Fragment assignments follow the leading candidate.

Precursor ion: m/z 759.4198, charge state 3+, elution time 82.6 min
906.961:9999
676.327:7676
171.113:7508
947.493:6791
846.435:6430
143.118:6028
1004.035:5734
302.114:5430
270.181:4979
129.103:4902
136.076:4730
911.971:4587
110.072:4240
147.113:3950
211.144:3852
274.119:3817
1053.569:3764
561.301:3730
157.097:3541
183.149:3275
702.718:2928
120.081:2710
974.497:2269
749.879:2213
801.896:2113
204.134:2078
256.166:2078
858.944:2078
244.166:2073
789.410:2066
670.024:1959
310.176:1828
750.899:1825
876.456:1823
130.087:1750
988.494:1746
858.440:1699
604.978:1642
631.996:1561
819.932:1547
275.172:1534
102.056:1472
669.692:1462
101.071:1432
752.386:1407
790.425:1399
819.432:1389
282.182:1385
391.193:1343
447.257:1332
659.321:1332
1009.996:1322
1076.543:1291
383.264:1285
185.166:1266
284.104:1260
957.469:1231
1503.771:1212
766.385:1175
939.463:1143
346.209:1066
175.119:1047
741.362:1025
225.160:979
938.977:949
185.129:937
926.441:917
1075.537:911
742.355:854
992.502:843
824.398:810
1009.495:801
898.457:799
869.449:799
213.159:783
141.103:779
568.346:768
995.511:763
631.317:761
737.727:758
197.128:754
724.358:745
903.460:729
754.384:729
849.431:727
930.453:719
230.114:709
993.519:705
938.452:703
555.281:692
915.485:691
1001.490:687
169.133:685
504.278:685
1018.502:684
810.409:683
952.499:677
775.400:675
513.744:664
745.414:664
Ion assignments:
  101.071 imm. Q
  110.072 imm. H
  120.081 imm. F
  129.103 y1-H2O
  130.087 y1-NH3
  143.118 a2
  147.113 y1
  171.113 b2
  204.134 y2
  256.166 LAA internal
  270.181 b3
  275.172 y3
  346.209 y4
  383.264 b4
  447.257 y5
  669.692 y19+++
  670.024 y19+++ isotope
  702.718 y20+++
  745.414 y8
  750.899 y14++
  819.432 y15++
  819.932 y15++ isotope
  858.944 b16++
  876.456 y16++
  903.460 y17-NH3++
  911.971 y17++
  915.485 b17++
  938.977 y18-NH3++
  947.493 y18++
  993.519 y10
  995.511 y19-NH3++
  1004.035 y19++
  1053.569 y20++
Plausible peptides:
* AVVLAANHFGRFFTGQITAAGK [confident, 99%]
Calculated monoisotopic mass: 2275.2226 Da
Matched intensity: 43%
Bond coverage: 15 of 21
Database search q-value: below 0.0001
From protein: NAD(P) transhydrogenase, mitochondrial (Nnt, Q61941)
Position in protein: 203-224
Taxon: Mus musculus
Order not fixed by the main ion series: A1-V2, F9-F12, F13-T14, G15-Q16

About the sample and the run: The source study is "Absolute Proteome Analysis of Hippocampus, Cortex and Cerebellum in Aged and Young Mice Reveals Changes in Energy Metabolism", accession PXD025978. The specimen is from Mus musculus. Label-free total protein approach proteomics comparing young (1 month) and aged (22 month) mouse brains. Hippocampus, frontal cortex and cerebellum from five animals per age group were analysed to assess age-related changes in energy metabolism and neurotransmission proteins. Experimental condition: strain: C57BL/10J; extract: SDS lysate, MED FASP LysC and trypsin digest. The protease here was trypsin. Mass spectrometer: Q Exactive HF. Fragmentation method: HCD.